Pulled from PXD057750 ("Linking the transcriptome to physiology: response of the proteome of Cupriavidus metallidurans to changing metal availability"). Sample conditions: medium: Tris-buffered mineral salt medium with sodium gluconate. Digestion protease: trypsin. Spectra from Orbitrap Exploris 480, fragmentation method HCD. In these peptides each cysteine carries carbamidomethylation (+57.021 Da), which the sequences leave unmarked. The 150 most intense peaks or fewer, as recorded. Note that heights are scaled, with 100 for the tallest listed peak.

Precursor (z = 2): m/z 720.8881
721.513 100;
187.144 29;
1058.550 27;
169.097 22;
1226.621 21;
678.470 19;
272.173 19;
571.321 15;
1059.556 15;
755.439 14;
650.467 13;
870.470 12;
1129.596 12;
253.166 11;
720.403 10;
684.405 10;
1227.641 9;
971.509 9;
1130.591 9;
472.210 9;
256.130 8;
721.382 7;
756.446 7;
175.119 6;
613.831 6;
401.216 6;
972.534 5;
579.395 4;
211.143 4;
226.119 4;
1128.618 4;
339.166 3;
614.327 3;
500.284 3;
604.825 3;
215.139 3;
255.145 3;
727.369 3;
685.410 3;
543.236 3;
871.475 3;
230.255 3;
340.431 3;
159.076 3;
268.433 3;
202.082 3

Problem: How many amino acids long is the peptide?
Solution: 14 residues.

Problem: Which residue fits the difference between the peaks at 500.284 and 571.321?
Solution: gap=71.037; residue=alanine (A); residue mass=71.037

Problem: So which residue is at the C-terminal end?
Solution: It is arginine (R).

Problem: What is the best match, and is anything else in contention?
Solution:
1. TLPASTDALAVEPR (99%)

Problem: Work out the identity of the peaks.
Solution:
y1 175.119
y2 272.173
y3 401.216
y4 500.284
y5 571.321
y6 684.405
y7 755.439
y9 971.509
y10 1058.550
y11 1129.596
y12 1226.621
y12(2+) 613.831
b2 215.139
b9 870.470
y2-NH3 255.145
y12-H2O(2+) 604.825
a2 187.144
int AS 159.076
int PA 169.097
int LP 211.143
int PAS 256.130
y6 13C 685.410
y7 13C 756.446
b9 13C 871.475
y10 13C 1059.556
y11 13C 1130.591

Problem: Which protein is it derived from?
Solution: 2-octaprenyl-6-methoxyphenol hydroxylase, FAD/NAD(P)-binding protein (ubiH, Q1LRB0), residues 2 to 15.

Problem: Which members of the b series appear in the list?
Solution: b2 and b9.

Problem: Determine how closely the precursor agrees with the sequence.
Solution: The theoretical value, m/z 720.8883, yields a relative error of -0.3 ppm.